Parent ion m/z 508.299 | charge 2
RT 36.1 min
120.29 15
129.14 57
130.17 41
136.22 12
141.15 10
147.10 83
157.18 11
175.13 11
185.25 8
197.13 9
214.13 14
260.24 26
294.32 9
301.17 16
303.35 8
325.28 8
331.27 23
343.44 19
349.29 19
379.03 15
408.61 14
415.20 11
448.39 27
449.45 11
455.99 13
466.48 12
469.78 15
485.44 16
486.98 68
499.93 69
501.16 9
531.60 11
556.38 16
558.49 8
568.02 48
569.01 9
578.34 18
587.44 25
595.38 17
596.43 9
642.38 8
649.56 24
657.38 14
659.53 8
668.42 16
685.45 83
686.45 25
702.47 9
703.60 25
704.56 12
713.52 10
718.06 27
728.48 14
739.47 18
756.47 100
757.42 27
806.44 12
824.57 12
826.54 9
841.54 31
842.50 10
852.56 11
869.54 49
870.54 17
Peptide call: (+43.01)-RITAAEALK (15%) / RITADQALK (10%) / something unlisted (75%)
What each peak is under the best match: 129.14 = y1-H2O | 147.10 = y1 | 260.24 = y2 | 331.27 = y3 | 556.38 = b5 | 668.42 = b6-NH3 | 685.45 = b6 | 739.47 = b7-NH3 | 756.47 = b7 | 757.42 = b7 iso1 | 869.54 = b8 | 870.54 = b8 iso1

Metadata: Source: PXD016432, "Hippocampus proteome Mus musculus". The sample originates from Mus musculus. Digestion protease: trypsin. The fragmentation method was HCD, and the measurements were made on Orbitrap Fusion ETD. MS2 resolution: low (0.5 m/z tolerance).